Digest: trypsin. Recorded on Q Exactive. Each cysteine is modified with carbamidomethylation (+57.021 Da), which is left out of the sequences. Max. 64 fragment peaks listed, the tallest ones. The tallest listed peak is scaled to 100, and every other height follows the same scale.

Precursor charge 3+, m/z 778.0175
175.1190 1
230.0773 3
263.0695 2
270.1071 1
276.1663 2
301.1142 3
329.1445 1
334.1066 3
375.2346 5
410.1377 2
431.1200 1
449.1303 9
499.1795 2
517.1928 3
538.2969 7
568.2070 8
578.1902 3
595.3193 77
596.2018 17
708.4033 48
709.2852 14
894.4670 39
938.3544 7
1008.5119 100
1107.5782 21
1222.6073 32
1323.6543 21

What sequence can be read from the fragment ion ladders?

The precursor is at m/z 778.0175, its charge is 3+, and its neutral mass is 2331.031 Da.

y-ion series, C-terminus onward, starting at 19.018 (water plus a proton):
y1 175.1190: +156.1012 = R
y2 276.1663: +101.0473 = T
y3 375.2346: +99.0683 = V
y4 538.2969: +163.0623 = Y
y5 595.3193: +57.0224 = G
y6 708.4033: +113.0840 = L/I
y? 894.4670: +186.0637 = a mass that would fit W, or A + D, or E + G
y? 1008.5119: +114.0449 = N
y? 1107.5782: +99.0663 = V
y? 1222.6073: +115.0291 = D
y? 1323.6543: +101.0470 = T
The gap from the last y ion to the whole peptide (MH+) is 1008.38, which corresponds to a gap, left open

b ions: N-terminus first, starting mass one proton (1.007):
b? 334.1066: +333.0993 = a mass that would fit M(+15.99) + W
b? 449.1303: +115.0237 = D
b? 596.2018: +147.0715 = F
b? 709.2852: +113.0834 = L/I
b? 938.3544: +229.0692 = a mass that would fit D + N

From b 938.3544, y 1323.6543 and the neutral mass: 71.04 = A

Result: <333.0993>DFL<229.0692>ATDVN<186.0637>LGYVTR, incomplete where a mass is shown. L is written for L/I.

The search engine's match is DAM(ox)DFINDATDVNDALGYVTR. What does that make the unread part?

333.0993: DAM(ox), 333.099 by calculation
229.0692: ND, 229.070 by calculation
186.0637: DA, 186.064 by calculation
The whole peptide comes to 2331.033 Da, against 2331.031 measured.

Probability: 99%
Peak labels:
m/z 175.12: y1
m/z 230.08: internal ND
m/z 263.07: internal M(ox)D
m/z 270.11: b3-CH4SO
m/z 276.17: y2
m/z 301.11: internal NDA
m/z 329.14: internal DVN
m/z 334.11: b3
m/z 375.23: y3
m/z 410.14: internal M(ox)DF
m/z 431.12: b4-H2O
m/z 449.13: b4
m/z 538.30: y4
m/z 568.21: a5
m/z 578.19: b5-H2O
m/z 595.32: y5
m/z 596.20: b5
m/z 708.40: y6
m/z 709.29: b6
m/z 894.47: y8
m/z 938.35: b8
m/z 1008.51: y9
m/z 1107.58: y10
m/z 1222.61: y11
m/z 1323.65: y12